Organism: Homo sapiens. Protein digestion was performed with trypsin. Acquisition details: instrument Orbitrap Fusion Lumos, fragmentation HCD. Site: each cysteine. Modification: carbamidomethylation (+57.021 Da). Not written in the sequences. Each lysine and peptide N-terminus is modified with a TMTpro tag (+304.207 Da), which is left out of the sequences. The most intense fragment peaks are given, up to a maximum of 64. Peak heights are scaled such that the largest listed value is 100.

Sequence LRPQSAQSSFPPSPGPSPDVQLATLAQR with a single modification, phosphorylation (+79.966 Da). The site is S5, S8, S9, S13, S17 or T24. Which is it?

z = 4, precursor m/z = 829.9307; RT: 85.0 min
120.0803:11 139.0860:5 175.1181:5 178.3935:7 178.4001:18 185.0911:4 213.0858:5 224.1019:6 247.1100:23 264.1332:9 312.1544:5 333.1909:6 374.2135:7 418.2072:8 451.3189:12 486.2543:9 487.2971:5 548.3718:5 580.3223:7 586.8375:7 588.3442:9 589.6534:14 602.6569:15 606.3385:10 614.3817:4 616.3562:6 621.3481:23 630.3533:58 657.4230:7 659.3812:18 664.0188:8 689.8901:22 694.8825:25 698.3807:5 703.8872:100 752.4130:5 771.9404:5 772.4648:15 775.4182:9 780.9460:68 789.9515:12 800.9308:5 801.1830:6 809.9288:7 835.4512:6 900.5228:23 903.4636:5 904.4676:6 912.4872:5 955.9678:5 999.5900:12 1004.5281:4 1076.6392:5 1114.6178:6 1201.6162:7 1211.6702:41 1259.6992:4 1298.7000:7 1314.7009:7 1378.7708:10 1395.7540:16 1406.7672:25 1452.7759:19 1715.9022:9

Modification site S13, peptide LRPQSAQSSFPPS(+79.97)PGPSPDVQLATLAQR. b9^2 at 630.3533, b10^2 at 703.8872 and b10 at 1406.7672: consistent with S13, not with S9. Localization to S13 is in line with y15^2 at 775.4182, y13 at 1395.7540 and y14 at 1452.7759; localization to S17 is not. S13 fits b9^2 at 630.3533, b10^2 at 703.8872 and b10 at 1406.7672; the alternative, S8, fails to.

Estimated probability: 99%
What each peak is:
- 703.8872: b10^2
- 630.3533: b9^2
- 1211.6702: y11
- 694.8825: b10-H2O^2
- 1406.7672: b10
- 900.5228: y8
- 621.3481: b9-H2O^2
- 1452.7759: y14
- 659.3812: y6
- 1395.7540: y13
- 772.4648: y7
- 999.5900: y9
- 120.0803: Imm-F
- 606.3385: y11^2
- 1378.7708: a10
- 588.3442: y5
- 1715.9022: y17-H3PO4
- 775.4182: y15^2
- 586.8375: b8^2
- 374.2135: y3
- 1298.7000: y12
- 809.9288: y16-H3PO4^2
- 835.4512: b13-H3PO4^2
- 1114.6178: y10
- 955.9678: y18^2
- 698.3807: y13^2
- 912.4872: b15-H3PO4^2
- 175.1181: y1
- 752.4130: b11^2
- 213.0858: int PD
- 312.1544: int PDV
- 487.2971: y4
- 185.0911: int PS
- 1004.5281: b17-H3PO4^2
- 1259.6992: b9